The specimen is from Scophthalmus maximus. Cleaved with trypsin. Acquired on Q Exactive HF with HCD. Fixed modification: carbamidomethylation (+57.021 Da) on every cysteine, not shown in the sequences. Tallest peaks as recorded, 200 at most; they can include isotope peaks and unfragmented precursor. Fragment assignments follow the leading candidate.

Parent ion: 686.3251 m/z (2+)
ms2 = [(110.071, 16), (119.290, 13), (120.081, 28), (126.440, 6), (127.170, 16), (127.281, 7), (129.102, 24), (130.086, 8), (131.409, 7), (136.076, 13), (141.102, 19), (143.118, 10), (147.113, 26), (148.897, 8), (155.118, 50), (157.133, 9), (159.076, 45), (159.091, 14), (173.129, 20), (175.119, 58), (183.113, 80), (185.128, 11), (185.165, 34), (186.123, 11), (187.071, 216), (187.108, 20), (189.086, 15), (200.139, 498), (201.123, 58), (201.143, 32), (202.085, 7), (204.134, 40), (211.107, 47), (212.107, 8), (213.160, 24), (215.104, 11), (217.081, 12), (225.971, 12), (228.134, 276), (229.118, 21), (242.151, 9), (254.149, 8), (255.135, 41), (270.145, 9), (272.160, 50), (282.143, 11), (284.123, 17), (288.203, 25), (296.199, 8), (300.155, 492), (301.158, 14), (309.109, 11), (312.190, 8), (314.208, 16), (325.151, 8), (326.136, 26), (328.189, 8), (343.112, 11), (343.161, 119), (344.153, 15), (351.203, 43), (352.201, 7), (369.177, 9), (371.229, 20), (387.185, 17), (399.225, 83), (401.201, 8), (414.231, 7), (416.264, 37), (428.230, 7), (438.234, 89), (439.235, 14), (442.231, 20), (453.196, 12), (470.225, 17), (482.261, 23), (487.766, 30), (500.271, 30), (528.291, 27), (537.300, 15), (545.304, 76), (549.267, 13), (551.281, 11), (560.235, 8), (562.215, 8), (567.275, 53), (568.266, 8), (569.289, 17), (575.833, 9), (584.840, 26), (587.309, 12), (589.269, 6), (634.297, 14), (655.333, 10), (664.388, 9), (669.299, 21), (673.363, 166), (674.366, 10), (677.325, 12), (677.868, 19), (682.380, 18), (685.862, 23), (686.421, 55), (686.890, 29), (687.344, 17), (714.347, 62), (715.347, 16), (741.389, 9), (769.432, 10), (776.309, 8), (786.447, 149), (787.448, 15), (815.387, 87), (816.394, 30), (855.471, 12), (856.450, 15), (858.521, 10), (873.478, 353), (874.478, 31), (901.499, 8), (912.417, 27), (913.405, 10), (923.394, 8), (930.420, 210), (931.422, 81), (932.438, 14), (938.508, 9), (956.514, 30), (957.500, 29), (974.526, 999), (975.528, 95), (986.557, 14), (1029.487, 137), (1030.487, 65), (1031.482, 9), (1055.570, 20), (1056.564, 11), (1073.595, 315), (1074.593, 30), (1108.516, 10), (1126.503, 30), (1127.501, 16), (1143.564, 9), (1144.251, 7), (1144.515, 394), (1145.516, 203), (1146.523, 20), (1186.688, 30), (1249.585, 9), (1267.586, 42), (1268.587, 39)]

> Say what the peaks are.
y1 +K 147.11; y2 +G 204.13; y3 +F 351.20; y4 +S 438.23; y5 +E 567.28; y6 +F 714.35; y7 +T 815.39; y8 +D 930.42; y9 +V 1029.49; y10 +D 1144.52; b2 +NL 228.13; b3 +D 343.16; b4 +V 442.23; y1-H2O 129.10; y1-NH3 130.09; y2-H2O 186.12; y2-NH3 187.11; y5-H2O 549.27; y8-H2O 912.42; y10-H2O 1126.50; b2-NH3 211.11; b3-H2O 325.15; b3-NH3 326.14; a2 200.14; a4 414.23; parent-H2O(2+) 677.33; int. LDV 328.19; Imm-F 120.08; a2 isotope 201.14; y4 isotope 439.24; y6 isotope 715.35; y7 isotope 816.39; y8 isotope 931.42; y9 isotope 1030.49; y9 2nd isotope 1031.48; y10-H2O isotope 1127.50; y10 isotope 1145.52; y10 2nd isotope 1146.52

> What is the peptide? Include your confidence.
1. NLDVDTFESFGK (confident)
Apparently also in the isolation window: DALVTSLQEQLR/2 at m/z 686.87, with y1 175.12; b2 187.07; y2 288.20; b3 300.16; b4 399.23; y3 416.26; b5 500.27; y4 545.30; y5 673.36; y6 786.45; y7 873.48; y8 974.53; y9 1073.60